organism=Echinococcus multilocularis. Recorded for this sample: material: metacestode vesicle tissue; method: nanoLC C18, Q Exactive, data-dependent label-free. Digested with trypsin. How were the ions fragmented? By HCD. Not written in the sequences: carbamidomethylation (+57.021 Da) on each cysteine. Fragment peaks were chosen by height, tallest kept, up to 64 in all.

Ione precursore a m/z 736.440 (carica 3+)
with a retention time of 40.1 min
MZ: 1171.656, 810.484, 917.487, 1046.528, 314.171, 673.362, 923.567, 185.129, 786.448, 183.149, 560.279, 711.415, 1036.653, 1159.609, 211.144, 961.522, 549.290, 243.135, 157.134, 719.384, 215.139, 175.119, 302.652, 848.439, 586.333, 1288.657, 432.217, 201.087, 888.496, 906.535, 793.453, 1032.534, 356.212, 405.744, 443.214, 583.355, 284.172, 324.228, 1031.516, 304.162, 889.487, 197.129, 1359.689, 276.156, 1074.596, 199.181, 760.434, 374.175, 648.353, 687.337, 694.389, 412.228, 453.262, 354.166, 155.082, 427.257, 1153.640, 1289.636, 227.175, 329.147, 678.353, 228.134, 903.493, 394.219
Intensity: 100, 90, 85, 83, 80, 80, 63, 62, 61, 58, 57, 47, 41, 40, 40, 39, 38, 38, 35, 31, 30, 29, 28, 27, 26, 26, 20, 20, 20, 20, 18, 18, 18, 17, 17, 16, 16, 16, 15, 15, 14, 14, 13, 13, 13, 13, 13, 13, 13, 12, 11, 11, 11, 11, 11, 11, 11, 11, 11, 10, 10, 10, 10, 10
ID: KINNIQVIIPILEAVHQHK, probability 0.99
Mods: none | Formula: C101H171N29O26 | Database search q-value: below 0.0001 | Source protein: Heat shock protein 60 (EmuJ_001190900, A0A068XUP7) | Residues: 246-264 | Observed mass: 2206.298 Da | Stretches of unproven order: K1-I5, E13-A14, H18-K19
Ion assignments: 284.17 -> y2, 324.23 -> int(IIP), 356.21 -> b6(2+), 394.22 -> y3-H2O, 405.74 -> b7(2+), 412.23 -> y3, 549.29 -> y4, 583.36 -> b5, 586.33 -> y10(2+), 648.35 -> y5, 694.39 -> b6-NH3, 711.42 -> b6, 793.45 -> b7-NH3, 810.48 -> b7, 848.44 -> y7, 906.54 -> b8-NH3, 923.57 -> b8, 961.52 -> y8, 1036.65 -> b9, 1074.60 -> y9, 1153.64 -> y10-H2O, 1171.66 -> y10
Probable second peptide in the scan: IAELEMLLQQER, 2+, precursor 736.89. Ions: 175.12 -> y1, 185.13 -> b2, 304.16 -> y2, 314.17 -> b3, 427.26 -> b4, 432.22 -> y3, 560.28 -> y4, 673.36 -> y5, 687.34 -> b6, 786.45 -> y6, 917.49 -> y7, 1046.53 -> y8, 1159.61 -> y9, 1288.66 -> y10, 1359.69 -> y11